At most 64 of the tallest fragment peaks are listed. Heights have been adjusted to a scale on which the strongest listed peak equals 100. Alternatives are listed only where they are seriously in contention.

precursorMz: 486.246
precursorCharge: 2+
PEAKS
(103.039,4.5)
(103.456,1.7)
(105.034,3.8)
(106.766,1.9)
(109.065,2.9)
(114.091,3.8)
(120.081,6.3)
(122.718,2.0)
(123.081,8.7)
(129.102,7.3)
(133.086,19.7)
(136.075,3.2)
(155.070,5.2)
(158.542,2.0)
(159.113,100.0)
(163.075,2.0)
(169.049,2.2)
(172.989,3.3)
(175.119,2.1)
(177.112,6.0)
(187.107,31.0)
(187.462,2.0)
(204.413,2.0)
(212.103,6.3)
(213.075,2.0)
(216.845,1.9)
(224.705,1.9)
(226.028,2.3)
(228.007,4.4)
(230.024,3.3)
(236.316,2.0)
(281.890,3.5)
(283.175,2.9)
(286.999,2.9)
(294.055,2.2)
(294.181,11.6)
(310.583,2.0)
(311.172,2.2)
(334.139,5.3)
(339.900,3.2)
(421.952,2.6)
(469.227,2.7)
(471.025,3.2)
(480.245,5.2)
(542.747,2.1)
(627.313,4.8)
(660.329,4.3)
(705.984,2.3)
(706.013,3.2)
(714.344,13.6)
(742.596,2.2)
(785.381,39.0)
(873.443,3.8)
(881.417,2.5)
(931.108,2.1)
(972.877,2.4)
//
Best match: SVASFGEFK 0.99
PTMs: none
Chemical formula: C45H66N10O14
Calculated mass: 970.4760 Da
Explained intensity: 59%
Bond coverage: 5 of 8
From protein: Iron uptake protein A1 (futA1, P72827)
Position in protein: 326-334
Species: Synechocystis sp.
Neutral mass: 970.477 Da
Residues the ladder does not order: S1-V2, G6-E7, F8-K9
Marked peaks:
294.181 y2
480.245 y4
627.313 y5
714.344 y6
785.381 y7
187.107 b2
129.102 y1-H2O
159.113 a2
334.139 FGE internal
120.081 imm. F

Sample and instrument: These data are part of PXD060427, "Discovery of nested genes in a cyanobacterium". Origin (species): Synechocystis sp. PCC 6803. Experimental condition: strain: PCC 6803; material: cells; genotype: wild type with plasmid pVZ322S expressing Slr1079-3xFLAG; treatment: bait: Slr1079-3xFLAG; time: 24 h after rhamnose induction; medium: CD medium (high-density cultivation); extract: anti-FLAG co-immunoprecipitation eluate. The proteins were cleaved with trypsin. Spectrometer: Q Exactive HF. Fragment m/z values are singly charged equivalents where a charge could be assigned, and as recorded otherwise.